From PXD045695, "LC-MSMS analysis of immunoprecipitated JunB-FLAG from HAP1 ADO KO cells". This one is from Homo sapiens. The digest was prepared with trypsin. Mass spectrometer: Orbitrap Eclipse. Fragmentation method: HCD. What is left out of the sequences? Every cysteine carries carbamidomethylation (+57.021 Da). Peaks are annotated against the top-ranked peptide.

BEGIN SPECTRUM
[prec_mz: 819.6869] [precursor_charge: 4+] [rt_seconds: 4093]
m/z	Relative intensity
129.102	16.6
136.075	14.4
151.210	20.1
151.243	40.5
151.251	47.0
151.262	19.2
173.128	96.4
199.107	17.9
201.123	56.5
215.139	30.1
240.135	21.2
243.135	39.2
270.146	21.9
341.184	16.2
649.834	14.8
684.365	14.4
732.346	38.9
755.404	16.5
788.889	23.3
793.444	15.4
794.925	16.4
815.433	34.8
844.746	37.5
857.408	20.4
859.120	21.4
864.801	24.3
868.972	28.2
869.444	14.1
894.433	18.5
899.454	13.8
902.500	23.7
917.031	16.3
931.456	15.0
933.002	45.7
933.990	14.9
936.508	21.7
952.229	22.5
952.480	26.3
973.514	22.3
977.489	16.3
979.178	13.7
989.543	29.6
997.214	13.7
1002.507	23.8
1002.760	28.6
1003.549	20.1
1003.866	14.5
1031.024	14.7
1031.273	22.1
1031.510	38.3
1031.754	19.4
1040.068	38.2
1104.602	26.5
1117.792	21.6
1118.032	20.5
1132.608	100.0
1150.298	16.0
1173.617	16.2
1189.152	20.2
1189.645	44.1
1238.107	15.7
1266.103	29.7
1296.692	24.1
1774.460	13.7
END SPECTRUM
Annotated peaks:
Imm-Y: 136.075
b(2)+: 199.107
PAA internal: 240.135
b(3)+: 270.146
b(4)+: 341.184
b(7)+: 684.365
y(19)+++: 755.404
prec-NH3++++: 815.433
y(22)+++: 864.801
y(14)++: 868.972
b(9)+: 899.454
y(23)+++: 902.500
y(15)++: 933.002
y(16)++: 989.543
y(17)++: 1040.068
y(19)++: 1132.608
y(20)++: 1189.152
y(20)++ M+1: 1189.645
y(22)++: 1296.692
Candidate sequences:
1. TPAAETLSQLGQTLQSLKTRLENLEQYSR | fairly confident
Mass error: +0.8 ppm; Share of listed intensity explained: 33%; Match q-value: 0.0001; Precursor neutral mass: 3274.718 Da